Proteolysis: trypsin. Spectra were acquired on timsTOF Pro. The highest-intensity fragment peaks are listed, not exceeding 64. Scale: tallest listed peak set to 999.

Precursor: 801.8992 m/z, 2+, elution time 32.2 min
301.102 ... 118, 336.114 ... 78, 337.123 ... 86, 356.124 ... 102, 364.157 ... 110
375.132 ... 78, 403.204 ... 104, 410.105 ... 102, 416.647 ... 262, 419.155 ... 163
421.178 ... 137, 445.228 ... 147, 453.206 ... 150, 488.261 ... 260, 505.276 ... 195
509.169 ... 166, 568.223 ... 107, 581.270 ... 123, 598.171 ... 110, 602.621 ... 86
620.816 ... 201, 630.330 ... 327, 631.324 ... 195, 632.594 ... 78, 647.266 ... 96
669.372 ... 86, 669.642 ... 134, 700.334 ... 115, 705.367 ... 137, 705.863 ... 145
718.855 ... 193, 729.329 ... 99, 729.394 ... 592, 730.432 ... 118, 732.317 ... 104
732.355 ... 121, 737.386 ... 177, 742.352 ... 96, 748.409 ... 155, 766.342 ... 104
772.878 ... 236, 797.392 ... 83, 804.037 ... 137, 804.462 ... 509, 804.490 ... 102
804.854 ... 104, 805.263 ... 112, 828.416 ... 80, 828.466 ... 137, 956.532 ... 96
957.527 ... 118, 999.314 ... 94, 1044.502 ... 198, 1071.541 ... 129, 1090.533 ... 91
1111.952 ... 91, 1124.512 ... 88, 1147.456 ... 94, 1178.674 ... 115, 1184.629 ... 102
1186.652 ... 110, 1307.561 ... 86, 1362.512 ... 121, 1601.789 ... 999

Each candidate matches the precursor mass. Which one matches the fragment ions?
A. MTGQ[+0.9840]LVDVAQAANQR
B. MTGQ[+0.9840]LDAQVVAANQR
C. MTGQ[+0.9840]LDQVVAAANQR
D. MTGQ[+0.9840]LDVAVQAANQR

MTGQ[+0.9840]LDQVVAAANQR, labeled C.

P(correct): 0.95
Fragment ions: y4 = 488.261; y6 = 630.330; y7 = 729.394; y8 = 828.466; y9 = 956.532; y10 = 1071.541; y11 = 1184.629; b4 = 419.155; b6 = 647.266; b10 = 1044.502